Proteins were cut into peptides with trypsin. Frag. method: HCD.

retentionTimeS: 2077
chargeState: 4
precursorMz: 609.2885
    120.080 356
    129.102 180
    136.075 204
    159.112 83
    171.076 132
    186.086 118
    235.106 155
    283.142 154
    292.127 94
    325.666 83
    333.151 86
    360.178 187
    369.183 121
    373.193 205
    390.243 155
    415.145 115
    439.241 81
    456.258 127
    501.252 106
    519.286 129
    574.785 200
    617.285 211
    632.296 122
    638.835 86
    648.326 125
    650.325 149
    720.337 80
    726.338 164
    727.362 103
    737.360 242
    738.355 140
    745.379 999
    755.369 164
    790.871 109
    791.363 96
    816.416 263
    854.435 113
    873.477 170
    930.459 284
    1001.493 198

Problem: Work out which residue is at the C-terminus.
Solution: Lysine [K].

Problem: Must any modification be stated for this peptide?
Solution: No, there is none to report.

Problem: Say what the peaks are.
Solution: 390.243 (y3 +SRK) | 519.286 (y4 +E) | 648.326 (y5 +E) | 745.379 (y6 +P) | 373.193 (y6^2) | 816.416 (y7 +A) | 930.459 (y8 +N) | 1001.493 (y9 +A) | 501.252 (y9^2) | 574.785 (y10^2 +F) | 632.296 (y11^2 +D) | 726.338 (y13^2 +ST) | 720.337 (y19^3) | 755.369 (b6) | 854.435 (b7 +V) | 129.102 (y1-H2O) | 727.362 (y6-H2O) | 650.325 (b5-H2O) | 325.666 (b5-H2O^2) | 737.360 (b6-H2O) | 369.183 (b6-H2O^2) | 186.086 (int(AN)) | 292.127 (int(YQ)) | 333.151 (int(FAN)) | 120.080 (imm(F)) | 136.075 (imm(Y))

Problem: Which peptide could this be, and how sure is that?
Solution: KFYQTSVESTDFANAPEESRK
Match confidence: confident
Runners-up: nothing close

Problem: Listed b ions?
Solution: b6 and b7.

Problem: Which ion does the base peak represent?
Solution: The peak at m/z 745.379 is assigned to y6, which represents the last 6 residues (PEESRK), charge 1+.

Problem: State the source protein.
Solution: Serpin B4 (SERPINB4, P48594), residues 125 to 145.